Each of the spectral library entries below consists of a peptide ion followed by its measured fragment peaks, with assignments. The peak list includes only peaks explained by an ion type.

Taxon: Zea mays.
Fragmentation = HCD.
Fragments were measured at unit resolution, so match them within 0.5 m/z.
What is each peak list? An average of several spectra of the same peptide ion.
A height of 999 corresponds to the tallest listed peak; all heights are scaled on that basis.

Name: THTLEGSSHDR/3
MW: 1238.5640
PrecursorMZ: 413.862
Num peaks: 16
175.09 823 y_1
211.03 138 a_2
221.01 186 b_2-H2O
239.04 999 b_2
290.03 608 y_2
300.99 504 y_5²⁺ or y_8³⁺
329.64 262 y_6²⁺
340.15 488 b_3
363.60 138 b_7²⁺
427.10 376 y_3
427.99 143 y_3 iso1
514.14 365 y_4
658.19 610 y_6
659.24 272 y_6 iso1
787.22 657 y_7
788.27 223 y_7 iso1
Confidence in the match: 0.99

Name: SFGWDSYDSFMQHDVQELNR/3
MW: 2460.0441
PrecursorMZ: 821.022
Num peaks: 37
136.09 155 imm Y
159.13 330 imm W
175.16 110 y_1
207.22 999 a_2
235.12 219 b_2
272.18 60 y_2-NH3
289.22 62 y_2
292.24 130 b_3
402.37 97 y_3
450.32 93 a_4
531.44 94 y_4
575.34 76 b_5-H2O
635.54 89 y_10²⁺
659.47 166 y_5
752.62 251 y_12²⁺
758.54 229 y_6
759.56 85 y_6 iso1
810.14 190 y_13²⁺
873.56 298 y_7
874.54 103 y_7 iso1
891.71 166 y_14²⁺
935.23 362 y_15²⁺
992.70 519 y_16²⁺
1010.59 430 y_8
1011.60 154 y_8 iso1
1085.75 93 y_17²⁺
1114.29 379 y_18²⁺
1121.65 63 y_9-NH3
1138.64 209 y_9
1139.65 90 y_9 iso1
1269.65 179 y_10
1270.65 122 y_10 iso1
1416.85 60 y_11
1417.81 46 y_11 iso1
1503.82 70 y_12
1504.77 52 y_12 iso1
1618.80 50 y_13
Confidence in the match: 0.99

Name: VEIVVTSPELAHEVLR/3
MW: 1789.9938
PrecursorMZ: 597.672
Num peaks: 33
175.09 89 y_1
201.14 495 a_2
229.16 815 b_2
288.23 53 y_2
314.32 58 a_3
324.21 26 b_3-H2O
342.24 323 b_3
387.34 90 y_3
419.44 82 y_7²⁺
441.30 68 b_4
498.38 29 y_4-H2O
516.41 126 y_4
517.35 49 y_4 iso1
532.51 999 y_9²⁺
576.04 452 y_10²⁺
626.60 393 y_11²⁺
653.44 273 y_5
654.44 69 y_5 iso1
676.10 334 y_12²⁺
707.41 27 y_6-NH3
724.50 320 y_6
837.55 230 y_7
838.57 100 y_7 iso1
966.64 105 y_8
967.64 46 y_8 iso1
1063.68 682 y_9
1064.70 336 y_9 iso1
1150.69 246 y_10
1151.71 122 y_10 iso1
1251.73 258 y_11
1252.72 183 y_11 iso1
1350.83 81 y_12
1351.88 63 y_12 iso1
Confidence in the match: 0.99

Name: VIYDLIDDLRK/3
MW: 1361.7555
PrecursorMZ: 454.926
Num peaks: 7
416.23 992 y_3
531.28 371 y_4
646.30 999 y_5
872.47 426 y_7
873.48 210 y_7 iso1
987.50 443 y_8
988.48 256 y_8 iso1
Confidence in the match: 0.99